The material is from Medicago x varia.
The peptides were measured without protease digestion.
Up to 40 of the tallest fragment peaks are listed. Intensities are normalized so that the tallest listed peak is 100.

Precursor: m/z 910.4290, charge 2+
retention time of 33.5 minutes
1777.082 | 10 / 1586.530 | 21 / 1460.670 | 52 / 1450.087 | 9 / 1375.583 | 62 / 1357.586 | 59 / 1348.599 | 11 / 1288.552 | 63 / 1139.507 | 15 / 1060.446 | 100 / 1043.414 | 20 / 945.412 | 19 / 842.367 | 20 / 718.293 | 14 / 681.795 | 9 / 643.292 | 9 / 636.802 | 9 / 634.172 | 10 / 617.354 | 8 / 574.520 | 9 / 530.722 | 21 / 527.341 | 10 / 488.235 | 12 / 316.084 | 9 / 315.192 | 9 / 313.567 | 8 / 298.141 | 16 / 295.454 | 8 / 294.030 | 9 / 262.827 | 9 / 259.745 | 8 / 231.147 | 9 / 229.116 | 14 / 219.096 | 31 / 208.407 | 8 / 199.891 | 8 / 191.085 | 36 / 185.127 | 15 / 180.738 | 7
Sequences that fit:
1. SMDNNRNLDLDSIIAE, very likely, 90%
Modified residues: none; Mass error: +0.9 ppm; Matched intensity: 58%; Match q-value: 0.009; Observed mass: 1818.843 Da; Residues whose order the peaks leave open: S1-R6, N7-L8, L10-D11, A15-E16
Fragment assignments:
1777.082 | 10 = n/a / 1586.530 | 21 = n/a / 1460.670 | 52 = n/a / 1450.087 | 9 = n/a / 1375.583 | 62 = b12 / 1357.586 | 59 = b12-H2O / 1348.599 | 11 = n/a / 1288.552 | 63 = b11 / 1139.507 | 15 = n/a / 1060.446 | 100 = b9 / 1043.414 | 20 = b9-NH3 / 945.412 | 19 = b8 / 842.367 | 20 = n/a / 718.293 | 14 = b6 / 681.795 | 9 = n/a / 643.292 | 9 = n/a / 636.802 | 9 = n/a / 634.172 | 10 = n/a / 617.354 | 8 = n/a / 574.520 | 9 = n/a / 530.722 | 21 = b9 2+ / 527.341 | 10 = n/a / 488.235 | 12 = n/a / 316.084 | 9 = n/a / 315.192 | 9 = n/a / 313.567 | 8 = n/a / 298.141 | 16 = n/a / 295.454 | 8 = n/a / 294.030 | 9 = n/a / 262.827 | 9 = n/a / 259.745 | 8 = n/a / 231.147 | 9 = n/a / 229.116 | 14 = int(LD) / 219.096 | 31 = y2 / 208.407 | 8 = n/a / 199.891 | 8 = n/a / 191.085 | 36 = a2 / 185.127 | 15 = int(IA) / 180.738 | 7 = n/a